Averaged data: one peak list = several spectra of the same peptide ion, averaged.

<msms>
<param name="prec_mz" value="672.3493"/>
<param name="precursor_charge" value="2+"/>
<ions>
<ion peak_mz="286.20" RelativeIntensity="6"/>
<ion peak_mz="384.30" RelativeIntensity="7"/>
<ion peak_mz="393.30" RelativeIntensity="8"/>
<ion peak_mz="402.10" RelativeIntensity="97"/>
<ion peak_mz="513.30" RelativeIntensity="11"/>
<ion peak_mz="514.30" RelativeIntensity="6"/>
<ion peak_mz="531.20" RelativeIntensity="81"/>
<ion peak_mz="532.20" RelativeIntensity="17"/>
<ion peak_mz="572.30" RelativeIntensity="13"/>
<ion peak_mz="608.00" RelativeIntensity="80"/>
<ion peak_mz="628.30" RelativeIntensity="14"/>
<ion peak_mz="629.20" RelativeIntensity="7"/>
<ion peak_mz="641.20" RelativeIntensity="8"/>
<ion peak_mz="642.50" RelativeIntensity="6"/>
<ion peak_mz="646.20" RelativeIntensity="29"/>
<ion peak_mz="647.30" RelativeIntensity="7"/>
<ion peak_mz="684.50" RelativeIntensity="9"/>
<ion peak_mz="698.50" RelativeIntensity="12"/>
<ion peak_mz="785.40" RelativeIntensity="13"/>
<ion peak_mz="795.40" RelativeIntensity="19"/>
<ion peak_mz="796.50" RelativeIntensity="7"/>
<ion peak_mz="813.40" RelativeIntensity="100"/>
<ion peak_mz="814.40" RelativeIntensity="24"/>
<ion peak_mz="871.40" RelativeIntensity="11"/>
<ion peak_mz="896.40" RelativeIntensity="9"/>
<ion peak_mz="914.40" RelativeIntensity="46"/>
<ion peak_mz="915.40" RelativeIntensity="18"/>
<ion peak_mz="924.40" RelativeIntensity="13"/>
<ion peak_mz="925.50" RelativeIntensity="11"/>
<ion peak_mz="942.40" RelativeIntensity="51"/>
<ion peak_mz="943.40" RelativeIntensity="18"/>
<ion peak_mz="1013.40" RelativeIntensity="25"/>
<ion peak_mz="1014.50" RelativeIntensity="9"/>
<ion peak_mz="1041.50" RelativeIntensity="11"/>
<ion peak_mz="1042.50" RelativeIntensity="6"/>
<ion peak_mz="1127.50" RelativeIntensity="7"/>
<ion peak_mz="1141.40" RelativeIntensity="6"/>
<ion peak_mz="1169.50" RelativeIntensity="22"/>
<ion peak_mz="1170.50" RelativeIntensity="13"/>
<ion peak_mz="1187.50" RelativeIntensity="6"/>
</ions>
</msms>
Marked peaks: y(4)-H2O+ 384.30, y(4)+ 402.10, y(5)-H2O+ 513.30, y(5)+ 531.20, y(5)+ M+1 532.20, y(10)++ 572.30, y(11)++ 608.00, y(6)-H2O+ 628.30, y(6)+ 646.20, y(6)+ M+1 647.30, a(7)+ or y(7)-NH3+ 785.40, b(7)-H2O+ 795.40, b(7)-H2O+ M+1 796.50, b(7)+ 813.40, b(7)+ M+1 814.40, y(8)-NH3+ or a(8)+ 914.40, b(8)-H2O+ 924.40, b(8)+ 942.40, b(8)+ M+1 943.40, y(9)-NH3+ 1013.40, y(9)-NH3+ M+1 1014.50, b(9)+ 1041.50, b(9)+ M+1 1042.50, b(11)+ 1169.50, b(11)+ M+1 1170.50
Shortlist:
1) EAIVERDEVGAR, very strong
Modified residues: none
Molecular formula: C55H94N18O21
Matched intensity: 85%
Backbone bonds with an ion: 7 of 11
Protein match: Chromosome partition protein MukB (mukB, P22523)
Position in protein: 641-652
Stretches of unproven order: I3-R6, G10-A11

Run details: Species: Escherichia coli. Tandem mass spectra were obtained by CID. Fragments were measured at unit resolution, so match them within 0.5 m/z.